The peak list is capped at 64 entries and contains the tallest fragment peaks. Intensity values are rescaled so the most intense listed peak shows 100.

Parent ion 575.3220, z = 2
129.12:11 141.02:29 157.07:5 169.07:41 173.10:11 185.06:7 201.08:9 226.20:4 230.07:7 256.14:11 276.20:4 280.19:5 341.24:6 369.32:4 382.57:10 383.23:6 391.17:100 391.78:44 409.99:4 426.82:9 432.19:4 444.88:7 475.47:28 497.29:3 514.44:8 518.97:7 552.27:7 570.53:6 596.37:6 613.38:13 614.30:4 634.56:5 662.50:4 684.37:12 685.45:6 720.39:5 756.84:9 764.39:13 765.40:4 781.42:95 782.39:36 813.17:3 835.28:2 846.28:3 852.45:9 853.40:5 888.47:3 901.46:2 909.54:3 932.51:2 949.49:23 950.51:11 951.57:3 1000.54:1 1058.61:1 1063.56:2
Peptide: LSPAPAVRQPN
Confidence: secure
Lower-ranked matches: none
Modified residues: none
Calculated mass: 1148.6302 Da
Mass error: -0.7 ppm
Measured neutral mass: 1148.629 Da
Order taken from the database: V7-Q9, P10-N11
Peaks accounted for:
129.12 11 unassigned
141.02 29 unassigned
157.07 5 unassigned
169.07 41 unassigned
173.10 11 a2
185.06 7 unassigned
201.08 9 b2
226.20 4 unassigned
230.07 7 y2
256.14 11 unassigned
276.20 4 unassigned
280.19 5 b3-H2O
341.24 6 a4
369.32 4 b4
382.57 10 unassigned
383.23 6 unassigned
391.17 100 y7^2
391.78 44 unassigned
409.99 4 unassigned
426.82 9 y8^2
432.19 4 unassigned
444.88 7 unassigned
475.47 28 y9^2
497.29 3 y4-NH3
514.44 8 unassigned
518.97 7 y10^2
552.27 7 unassigned
570.53 6 unassigned
596.37 6 y5-NH3
613.38 13 y5
614.30 4 y5+i
634.56 5 unassigned
662.50 4 unassigned
684.37 12 y6
685.45 6 y6+i
720.39 5 unassigned
756.84 9 unassigned
764.39 13 y7-NH3
765.40 4 y7-NH3+i
781.42 95 y7
782.39 36 y7+i
813.17 3 unassigned
835.28 2 unassigned
846.28 3 unassigned
852.45 9 y8
853.40 5 y8+i
888.47 3 unassigned
901.46 2 unassigned
909.54 3 unassigned
932.51 2 y9-NH3
949.49 23 y9
950.51 11 y9+i
951.57 3 unassigned
1000.54 1 b10-NH3
1058.61 1 unassigned
1063.56 2 unassigned

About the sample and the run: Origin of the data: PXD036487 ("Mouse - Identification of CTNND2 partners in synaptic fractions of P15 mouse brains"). Sampled organism(s): Mus musculus. Experimental condition: strain: Swiss; material: brain synaptic membrane fraction; time: postnatal day 15. Proteins were cut into peptides with trypsin. The peptide ions were fragmented by HCD; the mass spectrometer was Orbitrap Fusion. Fragment tolerance: 0.5 m/z.